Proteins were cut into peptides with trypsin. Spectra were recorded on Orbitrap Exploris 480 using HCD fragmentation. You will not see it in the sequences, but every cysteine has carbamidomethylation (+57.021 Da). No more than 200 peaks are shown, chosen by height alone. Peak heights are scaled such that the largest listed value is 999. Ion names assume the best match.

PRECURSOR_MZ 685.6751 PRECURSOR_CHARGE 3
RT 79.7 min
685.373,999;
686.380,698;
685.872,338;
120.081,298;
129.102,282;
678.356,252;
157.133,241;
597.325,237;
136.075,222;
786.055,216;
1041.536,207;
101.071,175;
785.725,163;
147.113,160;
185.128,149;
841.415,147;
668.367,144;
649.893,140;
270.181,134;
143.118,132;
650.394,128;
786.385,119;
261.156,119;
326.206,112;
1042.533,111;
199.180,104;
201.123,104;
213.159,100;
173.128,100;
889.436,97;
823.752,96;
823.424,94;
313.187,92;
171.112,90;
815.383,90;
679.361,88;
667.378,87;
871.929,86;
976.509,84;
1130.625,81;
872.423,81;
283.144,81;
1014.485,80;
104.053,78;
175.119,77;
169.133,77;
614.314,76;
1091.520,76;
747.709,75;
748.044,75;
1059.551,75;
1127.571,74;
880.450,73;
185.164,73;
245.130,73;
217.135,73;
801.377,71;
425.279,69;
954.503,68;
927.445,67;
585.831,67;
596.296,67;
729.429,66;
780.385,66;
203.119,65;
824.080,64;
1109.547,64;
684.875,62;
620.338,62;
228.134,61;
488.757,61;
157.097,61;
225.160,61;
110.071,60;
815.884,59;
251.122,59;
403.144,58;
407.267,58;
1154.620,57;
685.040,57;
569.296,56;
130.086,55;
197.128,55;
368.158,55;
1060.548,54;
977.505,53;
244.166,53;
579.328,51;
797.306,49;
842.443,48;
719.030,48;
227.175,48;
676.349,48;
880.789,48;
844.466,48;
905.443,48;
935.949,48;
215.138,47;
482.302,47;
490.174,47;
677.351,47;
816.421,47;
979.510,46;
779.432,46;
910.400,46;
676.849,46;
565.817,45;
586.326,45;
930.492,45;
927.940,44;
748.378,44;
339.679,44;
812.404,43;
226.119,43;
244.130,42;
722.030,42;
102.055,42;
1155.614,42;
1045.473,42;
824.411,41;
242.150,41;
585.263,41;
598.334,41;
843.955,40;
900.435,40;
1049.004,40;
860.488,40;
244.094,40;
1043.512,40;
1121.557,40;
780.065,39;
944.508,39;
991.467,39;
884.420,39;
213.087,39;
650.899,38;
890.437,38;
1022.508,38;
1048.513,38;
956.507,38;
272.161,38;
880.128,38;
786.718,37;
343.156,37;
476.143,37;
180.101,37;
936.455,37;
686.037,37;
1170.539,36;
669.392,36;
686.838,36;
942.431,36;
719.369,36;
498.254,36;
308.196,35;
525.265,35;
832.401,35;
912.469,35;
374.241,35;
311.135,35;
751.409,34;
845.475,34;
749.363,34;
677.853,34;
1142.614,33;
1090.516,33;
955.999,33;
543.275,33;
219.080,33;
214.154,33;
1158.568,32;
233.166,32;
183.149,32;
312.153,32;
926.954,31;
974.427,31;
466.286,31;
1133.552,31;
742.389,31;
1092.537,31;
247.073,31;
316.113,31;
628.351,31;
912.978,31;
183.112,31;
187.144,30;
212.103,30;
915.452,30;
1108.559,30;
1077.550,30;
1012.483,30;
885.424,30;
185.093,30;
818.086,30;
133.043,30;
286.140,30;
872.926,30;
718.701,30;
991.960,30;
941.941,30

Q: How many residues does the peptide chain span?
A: 17 amino acid residues.

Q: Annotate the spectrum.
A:
  175.119 y1 +R
  678.356 y5
  339.679 y5 2+
  841.415 y6 +Y
  954.503 y7 +L
  1041.536 y8 +S
  1154.620 y9 +I
  815.383 y13 2+
  871.929 y14 2+ +L
  935.949 y15 2+ +Q
  185.128 b2 +AL
  313.187 b3 +Q
  1014.485 b9
  569.296 y9-NH3 2+
  926.954 y15-H2O 2+
  927.445 y15-NH3 2+
  157.133 a2
  272.161 AIS internal
  316.113 DEA internal
  476.143 CDEA internal
  101.071 imm Q
  102.055 imm E
  133.043 imm C(cam)
  136.075 imm Y
  679.361 y5 M+1
  815.884 y13 2+ M+1
  872.423 y14 2+ M+1
  872.926 y14 2+ M+2
  927.940 y15-NH3 2+ M+1
  936.455 y15 2+ M+1
  1042.533 y8 M+1
  1155.614 y9 M+1

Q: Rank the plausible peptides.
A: ALQLCDEAISLYPDYKR - very strong

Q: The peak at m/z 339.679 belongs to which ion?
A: m/z 339.679 = y5 2+; the last 5 residues (PDYKR), charge 2+.

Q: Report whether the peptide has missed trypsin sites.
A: Total missed: 1 (after K16).